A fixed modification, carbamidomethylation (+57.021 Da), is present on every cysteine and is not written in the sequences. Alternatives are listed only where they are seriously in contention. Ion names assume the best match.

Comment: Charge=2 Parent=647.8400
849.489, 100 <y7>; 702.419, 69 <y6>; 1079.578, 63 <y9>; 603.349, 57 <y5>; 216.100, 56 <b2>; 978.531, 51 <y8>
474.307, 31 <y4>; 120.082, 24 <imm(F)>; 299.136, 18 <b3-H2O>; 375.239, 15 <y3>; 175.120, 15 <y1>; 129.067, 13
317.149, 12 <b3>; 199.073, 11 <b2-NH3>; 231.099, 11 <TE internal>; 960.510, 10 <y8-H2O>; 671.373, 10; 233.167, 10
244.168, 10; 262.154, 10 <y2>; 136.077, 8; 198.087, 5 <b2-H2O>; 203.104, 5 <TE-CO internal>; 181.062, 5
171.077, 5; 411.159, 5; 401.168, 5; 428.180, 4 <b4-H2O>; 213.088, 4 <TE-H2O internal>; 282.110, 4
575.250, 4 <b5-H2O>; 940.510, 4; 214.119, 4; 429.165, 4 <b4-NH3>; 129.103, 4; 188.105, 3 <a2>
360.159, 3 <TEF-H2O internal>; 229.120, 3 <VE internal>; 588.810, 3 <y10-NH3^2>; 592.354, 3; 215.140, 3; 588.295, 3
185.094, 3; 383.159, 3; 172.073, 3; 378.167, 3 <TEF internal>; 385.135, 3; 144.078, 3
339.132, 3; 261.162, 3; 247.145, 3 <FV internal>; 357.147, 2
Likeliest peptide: TNTEFVEVLSR (99%)
Modifications: none
Formula: C56H91N15O20
Calculated mass: 1293.6565 Da
Precursor error: +6.9 ppm
Matched intensity: 84%

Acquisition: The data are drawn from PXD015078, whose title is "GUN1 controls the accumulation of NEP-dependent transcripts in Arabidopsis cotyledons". The sample was sourced from Arabidopsis thaliana. Conditions of this sample: strain: Col-0; genotype: wild type; material: seedlings (cotyledons); treatment: lincomycin; time: 6 days after sowing; extract: soluble protein fraction. The peptides result from digestion with trypsin. Tandem mass spectra were obtained on Q Exactive.